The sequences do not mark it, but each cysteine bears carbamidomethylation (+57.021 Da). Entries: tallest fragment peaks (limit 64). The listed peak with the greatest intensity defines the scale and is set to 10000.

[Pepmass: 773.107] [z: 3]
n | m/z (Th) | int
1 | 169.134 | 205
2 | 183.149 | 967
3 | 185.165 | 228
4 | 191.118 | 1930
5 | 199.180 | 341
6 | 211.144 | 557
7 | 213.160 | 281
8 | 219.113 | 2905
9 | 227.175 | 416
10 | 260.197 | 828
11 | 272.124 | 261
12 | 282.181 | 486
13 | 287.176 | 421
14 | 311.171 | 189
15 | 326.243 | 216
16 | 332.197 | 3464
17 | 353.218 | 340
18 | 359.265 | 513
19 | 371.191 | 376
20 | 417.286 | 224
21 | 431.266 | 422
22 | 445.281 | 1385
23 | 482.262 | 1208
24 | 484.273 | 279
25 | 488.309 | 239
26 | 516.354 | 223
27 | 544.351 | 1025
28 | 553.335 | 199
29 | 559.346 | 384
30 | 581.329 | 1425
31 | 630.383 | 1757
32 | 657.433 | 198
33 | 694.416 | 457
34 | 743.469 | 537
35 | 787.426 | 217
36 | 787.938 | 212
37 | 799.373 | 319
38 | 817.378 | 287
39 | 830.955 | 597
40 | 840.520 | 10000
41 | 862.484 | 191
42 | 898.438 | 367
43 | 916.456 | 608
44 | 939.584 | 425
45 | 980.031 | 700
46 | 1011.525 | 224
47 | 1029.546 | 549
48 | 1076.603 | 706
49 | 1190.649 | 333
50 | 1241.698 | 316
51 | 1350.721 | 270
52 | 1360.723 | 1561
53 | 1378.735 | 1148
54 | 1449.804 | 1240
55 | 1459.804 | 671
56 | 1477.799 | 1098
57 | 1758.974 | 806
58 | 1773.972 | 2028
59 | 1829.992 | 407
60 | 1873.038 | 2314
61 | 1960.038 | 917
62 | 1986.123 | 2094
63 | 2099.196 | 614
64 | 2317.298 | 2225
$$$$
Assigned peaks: no ion series assigned
Best hit: no peptide assigned

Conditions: The origin of the sample is Verticillium dahliae JR2. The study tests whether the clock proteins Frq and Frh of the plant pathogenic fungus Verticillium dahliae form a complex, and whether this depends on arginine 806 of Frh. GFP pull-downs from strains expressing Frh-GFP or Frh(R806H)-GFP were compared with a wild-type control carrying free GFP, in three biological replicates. Sample details: strain: JR2; material: mycelium; medium: simulated xylem medium; time: 2 days; extract: GFP pull-down eluate. Protein cleavage by trypsin. Acquisition was done on Q Exactive HF. Charge deconvolution was applied to those fragments whose charge was readable.